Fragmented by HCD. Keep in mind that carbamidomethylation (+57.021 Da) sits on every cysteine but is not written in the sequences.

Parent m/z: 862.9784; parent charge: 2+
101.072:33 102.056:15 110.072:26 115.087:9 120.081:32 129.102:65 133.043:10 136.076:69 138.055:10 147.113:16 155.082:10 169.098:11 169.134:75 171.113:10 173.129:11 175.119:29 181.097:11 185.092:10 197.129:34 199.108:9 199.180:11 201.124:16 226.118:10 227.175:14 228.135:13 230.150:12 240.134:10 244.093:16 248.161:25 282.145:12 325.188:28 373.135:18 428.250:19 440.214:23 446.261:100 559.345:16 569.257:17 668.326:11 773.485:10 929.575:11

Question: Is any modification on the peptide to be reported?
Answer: No, none.

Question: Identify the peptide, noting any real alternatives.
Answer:
#1 PVQDEVQGVTLLPTTK [secure]

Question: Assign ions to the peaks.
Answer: {"y4": 446.261, "a2": 169.134, "y1-18": 129.102, "b2": 197.129, "imm. Q": 101.072, "b3": 325.188, "y2": 248.161, "b4": 440.214, "y4-18": 428.250, "internal QDE": 373.135, "b5": 569.257, "y1": 147.113, "internal QD": 244.093, "y5": 559.345, "internal VT": 201.124, "imm. E": 102.056, "internal LL": 227.175, "internal VQ": 228.135, "y2-18": 230.150, "y9": 929.575, "b6": 668.326, "internal PT-18": 181.097, "internal LL-28": 199.180, "internal VT-28": 173.129, "internal PT-28": 171.113, "y7": 773.485, "internal PT": 199.108}

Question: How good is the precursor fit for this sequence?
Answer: m/z calculated: 862.9751. Resulting error: +3.8 ppm.

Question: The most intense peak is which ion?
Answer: The m/z 446.261 peak is y4, meaning the last 4 residues (PTTK), charge 1+.

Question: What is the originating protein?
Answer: Signal-induced proliferation-associated protein 1 (SIPA1, Q96FS4), residues 790 to 805.